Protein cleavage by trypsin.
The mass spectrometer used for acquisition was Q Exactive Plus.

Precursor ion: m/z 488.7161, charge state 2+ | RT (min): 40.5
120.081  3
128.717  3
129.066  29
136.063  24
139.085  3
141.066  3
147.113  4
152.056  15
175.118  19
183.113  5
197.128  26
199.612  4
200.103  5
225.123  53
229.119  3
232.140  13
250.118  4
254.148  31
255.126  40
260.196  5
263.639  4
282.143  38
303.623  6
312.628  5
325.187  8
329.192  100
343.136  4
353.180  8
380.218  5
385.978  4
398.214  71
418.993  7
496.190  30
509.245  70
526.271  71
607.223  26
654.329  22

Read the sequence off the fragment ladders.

The 2+ precursor at m/z 488.7161 corresponds to a neutral mass of 975.418 Da.

From a start of water plus a proton (19.018), the y ions read from the C-terminal end:
y1 175.118: +156.100 = R
y2 232.140: +57.022 = G
y3 329.192: +97.052 = P
y4 496.190: +166.998 = S(+79.97)
Step from the last y ion to MH+: 480.23 = a gap that this step does not resolve

Reading the b ions from the N-terminus, with a proton (1.007) as the start:
b ion 225.123: +224.116 = a gap that this step does not resolve
b ion 282.143: +57.020 = G
b ion 353.180: +71.037 = A

Between the cleavages of b 353.180 and y 496.190, by the precursor mass: 128.06 = Q

Result: (224.116 Da)GAQS[Phospho]PGR, incomplete where a mass is shown.

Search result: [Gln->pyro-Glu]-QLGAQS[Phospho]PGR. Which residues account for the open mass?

- [Gln->pyro-Glu]-QL: calculated 224.116, observed 224.116
The whole peptide comes to 975.418 Da, against 975.418 measured.

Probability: 99%
Peak labels: 329.19 = y3 | 398.21 = y4-H3PO4 | 526.27 = y5-H3PO4 | 225.12 = b2 | 282.14 = b3 | 254.15 = a3 | 496.19 = y4 | 129.07 = int(GA) | 197.13 = a2 | 607.22 = y5-NH3 | 654.33 = y7-H3PO4 | 175.12 = y1 | 232.14 = y2 | 353.18 = b4 | 325.19 = a4 | 303.62 = y5-H2O(2+) | 200.10 = int(AQ) | 312.63 = y5(2+) | 199.61 = y4-H3PO4(2+) | 263.64 = y5-H3PO4(2+)